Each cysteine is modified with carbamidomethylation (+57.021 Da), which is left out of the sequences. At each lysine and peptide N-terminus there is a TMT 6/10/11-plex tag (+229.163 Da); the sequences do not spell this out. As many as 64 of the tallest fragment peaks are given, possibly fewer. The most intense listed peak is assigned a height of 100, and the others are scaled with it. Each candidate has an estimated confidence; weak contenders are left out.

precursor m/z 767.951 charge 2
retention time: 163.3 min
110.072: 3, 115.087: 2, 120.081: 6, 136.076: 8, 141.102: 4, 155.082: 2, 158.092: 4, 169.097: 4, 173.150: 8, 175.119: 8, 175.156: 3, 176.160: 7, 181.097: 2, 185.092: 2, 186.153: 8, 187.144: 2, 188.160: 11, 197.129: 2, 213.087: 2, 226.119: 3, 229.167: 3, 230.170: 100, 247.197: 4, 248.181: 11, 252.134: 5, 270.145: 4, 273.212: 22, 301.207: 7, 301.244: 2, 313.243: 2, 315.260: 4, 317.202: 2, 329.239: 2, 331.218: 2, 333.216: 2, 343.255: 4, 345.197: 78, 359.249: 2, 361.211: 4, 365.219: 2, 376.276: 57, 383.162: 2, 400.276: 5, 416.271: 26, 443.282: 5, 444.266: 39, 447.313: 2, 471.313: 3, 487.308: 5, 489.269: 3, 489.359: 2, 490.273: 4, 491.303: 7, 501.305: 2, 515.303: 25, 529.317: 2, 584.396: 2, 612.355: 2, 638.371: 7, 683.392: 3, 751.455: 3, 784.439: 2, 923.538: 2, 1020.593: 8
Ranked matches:
1) DVAPATLFDK (99%)
Modifications: only the fixed ones; Explained intensity: 69%; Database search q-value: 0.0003; Residues the ladder does not order: none
Matched peaks: 230.17 cleaved tag, 345.20 b1, 376.28 y1, 444.27 b2, 416.27 a2, 515.30 b3, 1020.59 y7, 638.37 y3, 491.30 y2, 120.08 F immonium, 252.13 int(PAT-H2O), 487.31 a3, 270.15 int(PAT), 141.10 int(AP-CO), 169.10 int(AP), 751.46 y4, 683.39 b5, 784.44 b6, 359.25 y1-NH3, 923.54 y6, 317.20 a1, 612.36 b4

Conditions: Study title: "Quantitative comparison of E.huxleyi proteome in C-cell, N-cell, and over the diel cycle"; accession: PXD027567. organism=Emiliania huxleyi. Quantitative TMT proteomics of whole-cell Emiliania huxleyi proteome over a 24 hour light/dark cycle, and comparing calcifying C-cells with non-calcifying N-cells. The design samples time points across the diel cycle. Protein digestion was performed with trypsin. The peptide ions were fragmented by HCD; the mass spectrometer was Q Exactive HF.